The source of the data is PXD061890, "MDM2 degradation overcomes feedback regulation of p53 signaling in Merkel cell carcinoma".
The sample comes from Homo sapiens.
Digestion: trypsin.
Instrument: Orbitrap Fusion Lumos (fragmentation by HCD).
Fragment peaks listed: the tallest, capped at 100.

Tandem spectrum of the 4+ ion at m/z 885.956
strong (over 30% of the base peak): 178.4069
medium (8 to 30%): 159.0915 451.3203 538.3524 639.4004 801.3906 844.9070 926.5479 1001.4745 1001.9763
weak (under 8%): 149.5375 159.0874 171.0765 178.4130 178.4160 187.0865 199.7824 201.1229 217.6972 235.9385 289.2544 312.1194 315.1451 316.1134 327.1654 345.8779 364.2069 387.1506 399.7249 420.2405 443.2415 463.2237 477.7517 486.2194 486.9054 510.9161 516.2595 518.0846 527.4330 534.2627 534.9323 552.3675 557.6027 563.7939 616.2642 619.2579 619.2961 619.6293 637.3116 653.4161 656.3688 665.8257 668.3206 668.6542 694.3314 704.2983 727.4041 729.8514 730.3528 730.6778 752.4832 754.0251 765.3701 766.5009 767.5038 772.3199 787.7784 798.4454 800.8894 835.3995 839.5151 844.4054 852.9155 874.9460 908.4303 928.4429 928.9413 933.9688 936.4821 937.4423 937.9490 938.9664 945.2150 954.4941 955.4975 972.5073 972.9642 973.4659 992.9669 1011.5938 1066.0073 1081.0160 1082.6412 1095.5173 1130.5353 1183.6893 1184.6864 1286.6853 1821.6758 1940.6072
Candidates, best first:
1) (tmtpro)-DVHAASSPGM(ox)GGAAASWAGWAVTGVSSLTSK(tmtpro) - secure
Modifications: a TMTpro tag on the N-terminus, oxidation on M10 and a TMTpro tag on K31; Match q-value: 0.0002; Residues the ladder does not order: V2-H3, P8-G9, W20-V22, G24-V25
Explained peaks: 451.3203 = y1 +K(tmtpro) | 538.3524 = y2 +S | 639.4004 = y3 +T | 752.4832 = y4 +L | 839.5151 = y5 +S | 926.5479 = y6 +S | 1082.6412 = y8 +GV | 1183.6893 = y9 +T | 420.2405 = b1 +(tmtpro)-D | 656.3688 = b3 +VH | 727.4041 = b4 +A | 364.2069 = b4 2+ | 798.4454 = b5 +A | 399.7249 = b5 2+ | 443.2415 = b6 2+ +S | 972.5073 = b7 +S | 563.7939 = b9 2+ +PG | 637.3116 = b10 2+ +M(ox) | 665.8257 = b11 2+ +G | 694.3314 = b12 2+ +G | 729.8514 = b13 2+ +A | 765.3701 = b14 2+ +A | 800.8894 = b15 2+ +A | 844.4054 = b16 2+ +S | 937.4423 = b17 2+ +W | 972.9642 = b18 2+ +A | 1001.4745 = b19 2+ +G | 954.4941 = b7-H2O | 477.7517 = b7-H2O 2+ | 835.3995 = b16-H2O 2+ | 928.4429 = b17-H2O 2+ | 315.1451 = WAG internal | 159.0915 = imm(W) | 730.3528 = b13 2+ isotope | 801.3906 = b15 2+ isotope | 844.9070 = b16 2+ isotope | 928.9413 = b17-H2O 2+ isotope | 937.9490 = b17 2+ isotope | 955.4975 = b7-H2O isotope | 973.4659 = b18 2+ isotope | 1001.9763 = b19 2+ isotope